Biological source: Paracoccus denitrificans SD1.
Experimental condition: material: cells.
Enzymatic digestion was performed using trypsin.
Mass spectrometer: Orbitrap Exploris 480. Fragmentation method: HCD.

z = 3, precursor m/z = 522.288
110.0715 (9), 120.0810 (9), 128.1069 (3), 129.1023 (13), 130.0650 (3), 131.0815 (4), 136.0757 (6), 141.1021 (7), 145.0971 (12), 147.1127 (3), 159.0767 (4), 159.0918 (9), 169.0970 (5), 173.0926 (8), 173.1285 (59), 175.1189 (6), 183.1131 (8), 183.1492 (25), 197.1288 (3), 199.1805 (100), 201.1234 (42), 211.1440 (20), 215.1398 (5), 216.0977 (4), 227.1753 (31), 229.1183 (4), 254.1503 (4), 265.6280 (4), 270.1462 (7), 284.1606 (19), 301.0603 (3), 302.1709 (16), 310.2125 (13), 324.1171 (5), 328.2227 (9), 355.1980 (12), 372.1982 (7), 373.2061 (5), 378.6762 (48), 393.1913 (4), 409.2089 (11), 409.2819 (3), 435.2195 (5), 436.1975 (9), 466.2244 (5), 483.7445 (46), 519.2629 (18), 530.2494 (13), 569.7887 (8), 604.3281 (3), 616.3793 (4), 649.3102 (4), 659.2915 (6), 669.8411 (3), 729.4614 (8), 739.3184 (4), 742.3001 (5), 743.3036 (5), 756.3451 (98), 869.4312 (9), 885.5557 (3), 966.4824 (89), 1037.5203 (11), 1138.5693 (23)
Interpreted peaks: y1 +R at 175.1189, y3 +MS at 393.1913, y4 +H at 530.2494, y4(2+) at 265.6280, y5 +E at 659.2915, y6 +P at 756.3451, y6(2+) at 378.6762, y7 +L at 869.4312, y7(2+) at 435.2195, y8 +P at 966.4824, y8(2+) at 483.7445, y9 +A at 1037.5203, y9(2+) at 519.2629, y10 +T at 1138.5693, y10(2+) at 569.7887, y12(2+) +TV at 669.8411, b2 +LI at 227.1753, b3 +T at 328.2227, y6-17 at 739.3184, b3-18 at 310.2125, b4-18 at 409.2819, a2 at 199.1805, int. AP-28 at 141.1021, int. TA-28 at 145.0971, int. AP at 169.0970, int. TA at 173.0926, int. TV-28 at 173.1285, int. TV-18 at 183.1131, int. PL-28 at 183.1492, int. IT-18 at 197.1288, int. TV at 201.1234, int. PL at 211.1440, int. IT at 215.1398, int. TAP at 270.1462, int. TVT-18 at 284.1606, int. TVT at 302.1709, int. TVTA at 373.2061, immonium H at 110.0715
Call: LITVTAPLPEHMSR
Confidence: 99%
Modifications: none
Molecular formula: C69H117N19O20S
Matched intensity: 84%
Backbone bonds with an ion: 11 of 13
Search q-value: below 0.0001
Stretches of unproven order: M12-S13